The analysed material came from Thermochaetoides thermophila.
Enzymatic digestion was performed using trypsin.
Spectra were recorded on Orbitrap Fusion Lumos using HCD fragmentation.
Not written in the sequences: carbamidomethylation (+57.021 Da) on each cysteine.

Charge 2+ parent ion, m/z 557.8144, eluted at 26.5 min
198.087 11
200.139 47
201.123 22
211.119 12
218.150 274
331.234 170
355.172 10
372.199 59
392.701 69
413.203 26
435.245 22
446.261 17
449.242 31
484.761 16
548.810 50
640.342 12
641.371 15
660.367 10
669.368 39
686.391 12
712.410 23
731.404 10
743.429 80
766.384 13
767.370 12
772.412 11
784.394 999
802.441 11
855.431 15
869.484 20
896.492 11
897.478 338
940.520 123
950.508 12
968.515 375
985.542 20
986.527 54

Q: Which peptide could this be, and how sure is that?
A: {"GSARPSLDIAK": "high, 99%"}

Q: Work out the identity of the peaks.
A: 784.394 b8; 968.515 b10; 897.478 b9; 218.150 y2; 331.234 y3; 940.520 a10; 743.429 y7; 392.701 b8²⁺; 372.199 b4; 548.810 precursor-H2O²⁺; 200.139 y2-H2O; 669.368 b7; 449.242 b9²⁺; 413.203 int. PSLD; 201.123 y2-NH3; 869.484 a9; 446.261 y4; 484.761 b10²⁺; 641.371 a7; 766.384 b8-H2O; 950.508 b10-H2O; 767.370 b8-NH3; 198.087 b3-H2O; 355.172 b4-NH3

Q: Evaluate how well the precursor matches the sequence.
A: That is an error of 0.0 ppm, since the calculated m/z is 557.8144.

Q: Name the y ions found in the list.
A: y2, y3, y4 and y7.

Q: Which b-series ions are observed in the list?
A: b4, b7, b8, b9 and b10.